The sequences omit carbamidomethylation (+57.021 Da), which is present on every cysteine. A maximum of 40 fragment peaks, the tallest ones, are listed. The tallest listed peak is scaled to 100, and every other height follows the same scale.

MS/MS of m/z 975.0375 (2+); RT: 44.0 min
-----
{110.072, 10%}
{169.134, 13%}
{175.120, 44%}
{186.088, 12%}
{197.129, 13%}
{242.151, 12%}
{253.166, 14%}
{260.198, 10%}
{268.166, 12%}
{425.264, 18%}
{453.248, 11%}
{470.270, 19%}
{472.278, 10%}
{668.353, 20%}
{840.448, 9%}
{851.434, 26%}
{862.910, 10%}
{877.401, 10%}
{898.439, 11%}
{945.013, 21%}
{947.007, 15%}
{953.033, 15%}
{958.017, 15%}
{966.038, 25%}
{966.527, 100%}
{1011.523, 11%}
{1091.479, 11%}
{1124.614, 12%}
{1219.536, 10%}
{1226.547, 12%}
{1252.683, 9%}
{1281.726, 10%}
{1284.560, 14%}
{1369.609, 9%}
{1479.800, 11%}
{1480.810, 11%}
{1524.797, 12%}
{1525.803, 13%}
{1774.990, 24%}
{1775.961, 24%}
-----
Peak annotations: {"175.12": "y1 +R", "425.26": "y3 +LH", "668.35": "y5 +NE", "898.44": "y7 +TE", "1011.52": "y8 +L", "1124.61": "y9 +L", "1252.68": "y10 +Q", "1479.80": "y12 +NL", "840.45": "y14++ +AE", "470.27": "b4", "1281.73": "b11", "1524.80": "b13 +NE", "1774.99": "b15 +LH", "253.17": "b2-NH3", "453.25": "b4-NH3", "966.04": "p-H2O++", "966.53": "p-NH3++", "242.15": "int LQ", "110.07": "imm. H", "1480.81": "y12 iso1", "1525.80": "b13 iso1"}
Peptide matches: {"LRAENLQLLTENELHR": "very strong, 99%"}
PTMs: none | Formula: C83H141N27O27 | Theoretical neutral mass: 1948.0490 Da | Error: +5.9 ppm | Share of listed intensity explained: 61% | Species: Homo sapiens | Observed mass: 1948.060 Da | Order taken from the database: L1-R2, A3-E4, N5-L6, T10-E11, N12-E13, L14-H15

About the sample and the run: The sample under study is from Homo sapiens. The sample was digested using trypsin. Acquired with HCD fragmentation.